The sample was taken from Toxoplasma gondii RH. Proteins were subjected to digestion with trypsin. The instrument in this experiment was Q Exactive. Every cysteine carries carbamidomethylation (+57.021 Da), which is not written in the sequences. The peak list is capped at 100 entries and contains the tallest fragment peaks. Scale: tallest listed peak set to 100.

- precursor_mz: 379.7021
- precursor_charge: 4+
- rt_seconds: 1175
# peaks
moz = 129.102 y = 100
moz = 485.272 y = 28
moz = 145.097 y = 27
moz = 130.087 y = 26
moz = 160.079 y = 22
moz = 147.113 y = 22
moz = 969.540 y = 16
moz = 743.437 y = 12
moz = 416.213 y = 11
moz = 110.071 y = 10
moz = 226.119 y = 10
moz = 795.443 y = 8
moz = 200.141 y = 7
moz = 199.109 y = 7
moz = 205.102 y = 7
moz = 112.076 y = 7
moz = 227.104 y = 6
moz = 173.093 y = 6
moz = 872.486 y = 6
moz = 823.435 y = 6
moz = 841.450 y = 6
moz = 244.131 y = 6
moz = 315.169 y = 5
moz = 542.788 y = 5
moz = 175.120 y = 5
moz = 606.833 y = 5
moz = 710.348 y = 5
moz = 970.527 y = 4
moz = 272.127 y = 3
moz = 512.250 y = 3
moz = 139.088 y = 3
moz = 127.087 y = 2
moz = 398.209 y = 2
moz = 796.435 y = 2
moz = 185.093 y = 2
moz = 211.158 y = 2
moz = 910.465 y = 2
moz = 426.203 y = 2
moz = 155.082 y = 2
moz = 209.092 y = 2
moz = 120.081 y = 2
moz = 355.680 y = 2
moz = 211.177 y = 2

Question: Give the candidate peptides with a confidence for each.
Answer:
- MTAKDPEERPTLK | 99%

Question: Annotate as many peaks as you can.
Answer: 129.102: y1-H2O, 130.087: y1-NH3, 147.113: y1, 205.102: a2, 315.169: internal AKD, 416.213: internal TAKD, 485.272: y8^2, 512.250: internal PEER, 542.788: y9^2, 606.833: y10^2, 710.348: internal PEERPT, 743.437: y6, 872.486: y7, 969.540: y8

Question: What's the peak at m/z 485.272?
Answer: mz=485.272; ion=y8^2; description=the last 8 residues (PEERPTLK), charge 2+

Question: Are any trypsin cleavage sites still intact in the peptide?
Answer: 1, located after K4.